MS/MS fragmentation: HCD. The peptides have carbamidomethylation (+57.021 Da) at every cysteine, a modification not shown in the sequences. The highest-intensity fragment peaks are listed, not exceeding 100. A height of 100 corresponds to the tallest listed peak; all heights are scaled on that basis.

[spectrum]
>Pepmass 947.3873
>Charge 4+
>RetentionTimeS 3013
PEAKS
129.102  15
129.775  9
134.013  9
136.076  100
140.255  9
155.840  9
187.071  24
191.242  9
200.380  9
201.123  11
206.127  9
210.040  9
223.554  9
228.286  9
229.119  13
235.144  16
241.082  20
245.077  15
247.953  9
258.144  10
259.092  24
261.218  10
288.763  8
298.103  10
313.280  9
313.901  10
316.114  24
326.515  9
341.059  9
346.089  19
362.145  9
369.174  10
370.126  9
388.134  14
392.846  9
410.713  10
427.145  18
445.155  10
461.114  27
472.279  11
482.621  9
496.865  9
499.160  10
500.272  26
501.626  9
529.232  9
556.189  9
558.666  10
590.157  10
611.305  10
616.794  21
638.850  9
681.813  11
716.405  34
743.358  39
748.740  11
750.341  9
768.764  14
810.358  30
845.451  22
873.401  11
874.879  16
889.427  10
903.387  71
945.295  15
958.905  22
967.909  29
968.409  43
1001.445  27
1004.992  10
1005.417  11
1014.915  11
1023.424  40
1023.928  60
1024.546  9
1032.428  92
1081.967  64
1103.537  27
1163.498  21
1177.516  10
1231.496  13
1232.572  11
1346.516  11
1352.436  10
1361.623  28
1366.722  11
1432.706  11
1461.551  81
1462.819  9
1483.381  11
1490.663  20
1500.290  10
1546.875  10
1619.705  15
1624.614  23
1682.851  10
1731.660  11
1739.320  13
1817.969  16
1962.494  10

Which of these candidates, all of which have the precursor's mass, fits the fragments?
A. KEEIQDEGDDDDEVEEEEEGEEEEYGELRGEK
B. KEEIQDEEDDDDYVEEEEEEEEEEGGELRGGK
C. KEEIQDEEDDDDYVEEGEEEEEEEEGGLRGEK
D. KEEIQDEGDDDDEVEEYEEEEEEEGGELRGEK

It's C: KEEIQDEEDDDDYVEEGEEEEEEEEGGLRGEK. b and y ions matched to peaks: 3 for A, 14 for B, 23 for C and 12 for D.

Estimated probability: 0.99
Fragment annotation: 129.102 y1-H2O+, 136.076 immonium Y, 187.071 int(EG), 201.123 int(VE-CO), 229.119 int(VE), 241.082 int(EE-H2O), 245.077 int(DE), 258.144 b2+, 259.092 int(EE), 298.103 int(EEG-H2O), 316.114 int(EEG), 346.089 int(DDD), 369.174 b3-H2O+, 370.126 int(EEE-H2O), 388.134 int(EEE), 445.155 int(EEGE), 461.114 int(DDDD), 472.279 a4+, 500.272 b4+, 611.305 b5-NH3+, 616.794 y11++, 716.405 y7+, 743.358 b6+, 810.358 y14++, 845.451 y8+, 874.879 y15++, 903.387 y16++, 958.905 y17-H2O++, 967.909 y17++, 968.409 y17++ iso1, 1001.445 b8+, 1023.424 y18-H2O++, 1023.928 y18-H2O++ iso1, 1032.428 y18++, 1081.967 y19++, 1103.537 y10+, 1163.498 y20++, 1231.496 b10+, 1232.572 y11+, 1346.516 b11+, 1361.623 y12+, 1461.551 b12+, 1490.663 y13+, 1619.705 y14+, 1624.614 b13+